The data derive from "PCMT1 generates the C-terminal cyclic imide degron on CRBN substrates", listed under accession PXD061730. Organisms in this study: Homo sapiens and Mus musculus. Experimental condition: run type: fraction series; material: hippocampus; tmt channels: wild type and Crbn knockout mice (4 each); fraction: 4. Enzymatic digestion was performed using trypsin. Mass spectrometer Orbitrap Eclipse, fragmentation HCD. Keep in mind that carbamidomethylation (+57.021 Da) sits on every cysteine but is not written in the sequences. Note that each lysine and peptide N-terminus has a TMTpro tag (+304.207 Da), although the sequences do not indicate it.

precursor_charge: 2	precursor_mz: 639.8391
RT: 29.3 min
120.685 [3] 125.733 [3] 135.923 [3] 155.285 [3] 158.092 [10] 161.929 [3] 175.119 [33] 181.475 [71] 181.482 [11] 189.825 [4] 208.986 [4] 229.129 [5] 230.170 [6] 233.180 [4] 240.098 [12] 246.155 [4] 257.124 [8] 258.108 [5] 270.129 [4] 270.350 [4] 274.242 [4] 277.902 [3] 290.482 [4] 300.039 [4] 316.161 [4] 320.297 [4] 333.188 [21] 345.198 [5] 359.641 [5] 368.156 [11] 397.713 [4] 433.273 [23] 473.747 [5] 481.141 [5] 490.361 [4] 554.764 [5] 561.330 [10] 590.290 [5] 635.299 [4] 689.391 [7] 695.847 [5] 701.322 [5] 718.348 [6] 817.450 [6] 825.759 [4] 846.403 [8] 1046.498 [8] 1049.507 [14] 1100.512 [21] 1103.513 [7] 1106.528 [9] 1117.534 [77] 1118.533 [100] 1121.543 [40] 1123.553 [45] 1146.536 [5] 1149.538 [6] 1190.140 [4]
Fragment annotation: 175.119 is y1 +R, 246.155 is y2 +A, 333.188 is y3 +S, 590.290 is y5 +QE, 718.348 is y6 +Q, 846.403 is y7 +Q, 433.273 is b1 +Q, 561.330 is b2 +Q, 689.391 is b3 +Q, 817.450 is b4 +Q, 158.092 is y1-NH3, 229.129 is y2-NH3, 316.161 is y3-NH3, 701.322 is y6-NH3
Possible identities:
1. QQQQESAR (prob. 0.99)
Modified residues: only the fixed ones | Molecular formula: C45[13C]7H88N16[15N]2O19 | Monoisotopic mass: 1277.6649 Da | Mass error: -1.0 ppm | Intensity explained: 21% | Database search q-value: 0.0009 | Measured neutral mass: 1277.664 Da